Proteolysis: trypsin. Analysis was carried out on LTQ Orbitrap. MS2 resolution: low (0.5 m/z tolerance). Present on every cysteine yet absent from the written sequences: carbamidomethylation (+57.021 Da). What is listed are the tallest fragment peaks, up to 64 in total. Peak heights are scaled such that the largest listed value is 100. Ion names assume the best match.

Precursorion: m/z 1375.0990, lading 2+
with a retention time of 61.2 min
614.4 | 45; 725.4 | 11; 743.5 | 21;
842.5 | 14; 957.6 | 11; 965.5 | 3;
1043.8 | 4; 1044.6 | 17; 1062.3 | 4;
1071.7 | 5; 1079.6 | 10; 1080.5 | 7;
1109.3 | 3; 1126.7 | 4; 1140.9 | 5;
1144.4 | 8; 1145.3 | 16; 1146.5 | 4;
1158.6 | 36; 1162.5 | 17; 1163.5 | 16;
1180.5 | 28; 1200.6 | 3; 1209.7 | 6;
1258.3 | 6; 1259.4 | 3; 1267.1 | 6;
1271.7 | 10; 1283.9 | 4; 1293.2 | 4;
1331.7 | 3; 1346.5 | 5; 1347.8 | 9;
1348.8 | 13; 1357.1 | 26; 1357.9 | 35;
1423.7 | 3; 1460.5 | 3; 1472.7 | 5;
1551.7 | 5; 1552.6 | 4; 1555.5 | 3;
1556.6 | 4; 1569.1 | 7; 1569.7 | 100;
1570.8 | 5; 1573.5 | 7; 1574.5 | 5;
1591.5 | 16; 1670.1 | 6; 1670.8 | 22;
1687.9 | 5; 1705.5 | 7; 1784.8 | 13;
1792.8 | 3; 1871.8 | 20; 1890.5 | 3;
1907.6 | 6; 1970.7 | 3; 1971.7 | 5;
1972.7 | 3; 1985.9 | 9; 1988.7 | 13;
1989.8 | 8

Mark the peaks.
| m/z | ion |
|---|---|
| 614.4 | y5 |
| 725.4 | y6-H2O |
| 743.5 | y6 |
| 842.5 | y7 |
| 957.6 | y8 |
| 965.5 | b9 |
| 1044.6 | y9 |
| 1062.3 | b10-NH3 |
| 1079.6 | b10 |
| 1145.3 | y21 2+ |
| 1158.6 | y10 |
| 1162.5 | b11-H2O |
| 1180.5 | b11 |
| 1209.7 | y22 2+ |
| 1267.1 | y23 2+ |
| 1271.7 | y11 |
| 1346.5 | b13-H2O |
| 1460.5 | b14-H2O |
| 1472.7 | y13 |
| 1551.7 | y14-H2O |
| 1552.6 | y14-H2O M+1 |
| 1569.7 | y14 |
| 1570.8 | y14 M+1 |
| 1573.5 | b15-H2O |
| 1591.5 | b15 |
| 1670.8 | y15 |
| 1784.8 | y16 |
| 1792.8 | b17 |
| 1871.8 | y17 |
| 1907.6 | b18 |
| 1985.9 | y18 |
| 1988.7 | b19-H2O |

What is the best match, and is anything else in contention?
TDDEESSNSNTPSNINSDVEPIEQK
Confidence: secure, 99%
Could also be: -

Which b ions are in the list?
b9, b10, b11, b15, b17 and b18.

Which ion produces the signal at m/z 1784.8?
Peak at m/z 1784.8, assigned y16: the last 16 residues (NTPSNINSDVEPIEQK), charge 1+.